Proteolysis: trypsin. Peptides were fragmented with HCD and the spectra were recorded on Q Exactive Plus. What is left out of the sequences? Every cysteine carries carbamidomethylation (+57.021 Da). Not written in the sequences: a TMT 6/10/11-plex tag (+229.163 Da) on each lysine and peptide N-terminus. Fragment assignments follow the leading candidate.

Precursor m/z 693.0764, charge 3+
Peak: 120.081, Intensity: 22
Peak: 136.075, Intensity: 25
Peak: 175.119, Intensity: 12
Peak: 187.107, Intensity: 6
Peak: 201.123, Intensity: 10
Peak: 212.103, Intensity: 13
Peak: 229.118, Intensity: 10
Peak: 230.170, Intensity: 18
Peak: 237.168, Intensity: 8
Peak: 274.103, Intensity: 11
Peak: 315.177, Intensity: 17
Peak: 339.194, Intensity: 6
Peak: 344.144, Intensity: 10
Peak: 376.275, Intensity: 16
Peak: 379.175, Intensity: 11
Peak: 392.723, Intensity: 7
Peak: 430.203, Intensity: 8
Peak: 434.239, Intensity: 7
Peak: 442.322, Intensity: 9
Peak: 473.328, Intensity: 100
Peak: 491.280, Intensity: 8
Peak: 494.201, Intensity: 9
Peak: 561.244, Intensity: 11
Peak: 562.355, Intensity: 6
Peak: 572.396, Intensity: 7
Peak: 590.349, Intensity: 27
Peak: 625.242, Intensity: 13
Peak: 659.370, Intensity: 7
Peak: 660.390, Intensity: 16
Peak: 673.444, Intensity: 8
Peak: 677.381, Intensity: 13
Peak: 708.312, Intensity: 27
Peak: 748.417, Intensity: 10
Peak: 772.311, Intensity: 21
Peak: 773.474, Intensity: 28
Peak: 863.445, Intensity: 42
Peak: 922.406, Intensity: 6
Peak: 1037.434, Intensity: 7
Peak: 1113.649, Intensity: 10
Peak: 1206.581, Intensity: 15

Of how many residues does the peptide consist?
14 residues long.

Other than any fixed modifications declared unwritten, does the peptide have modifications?
Yes, the peptide carries dioxidation on W3.

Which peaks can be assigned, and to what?
y1 +K at 376.275, y2 +P at 473.328, y2++ at 237.168, y3 +V at 572.396, y4 +T at 673.444, b2 +VL at 442.322, b3 +W[Dioxidation] at 660.390, b4 +L at 773.474, b8 at 1113.649, immonium Y at 136.075, whole tag at 230.170

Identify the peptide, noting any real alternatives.
VLW[Dioxidation]LPSVGYQTVPK (0.90)

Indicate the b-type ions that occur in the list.
b2, b3, b4 and b8.

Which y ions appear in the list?
y1, y2, y3 and y4.

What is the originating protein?
Choloylglycine hydrolase/NAAA C-terminal domain-containing protein (DQK91_19730, A0A6P1ZCF4), residues 123 to 136 (other genes whose proteins hold it: 1).

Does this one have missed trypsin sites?
The peptide contains none.